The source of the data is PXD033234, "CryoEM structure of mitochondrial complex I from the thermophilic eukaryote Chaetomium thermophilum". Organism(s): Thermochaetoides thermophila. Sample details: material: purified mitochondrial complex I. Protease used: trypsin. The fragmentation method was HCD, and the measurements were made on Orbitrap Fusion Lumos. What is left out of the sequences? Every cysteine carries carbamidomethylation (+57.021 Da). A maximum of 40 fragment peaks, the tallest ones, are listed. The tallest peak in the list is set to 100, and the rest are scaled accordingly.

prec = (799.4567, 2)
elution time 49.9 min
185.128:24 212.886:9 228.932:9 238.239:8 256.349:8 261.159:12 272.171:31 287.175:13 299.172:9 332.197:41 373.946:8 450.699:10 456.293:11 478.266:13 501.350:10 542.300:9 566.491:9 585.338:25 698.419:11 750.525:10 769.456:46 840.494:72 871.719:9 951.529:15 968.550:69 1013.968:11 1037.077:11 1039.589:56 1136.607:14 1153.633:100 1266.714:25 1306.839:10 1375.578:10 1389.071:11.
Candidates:
1. LAFLNAQAALEALPR: confident
Modifications: none | Molecular formula: C73H120N20O20 | Calculated monoisotopic mass: 1596.8988 Da | Intensity explained: 77% | Backbone bonds with an ion: 11 of 14 | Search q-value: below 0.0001 | Protein: glycerol-3-phosphate dehydrogenase (CTHT_0001210, G0RZ04) | Protein positions: 595-609 | Organism: Chaetomium thermophilum | Precursor neutral mass: 1596.899 Da | Residues whose order the peaks leave open: L1-A2, A12-L13, P14-R15
Marked peaks: 185.128 b_2 | 261.159 internal FL | 272.171 y_2 | 299.172 internal LNA | 332.197 b_3 | 456.293 y_4 | 542.300 b_5-NH3 | 585.338 y_5 | 698.419 y_6 | 769.456 y_7 | 840.494 y_8 | 951.529 y_9-NH3 | 968.550 y_9 | 1039.589 y_10 | 1136.607 y_11-NH3 | 1153.633 y_11 | 1266.714 y_12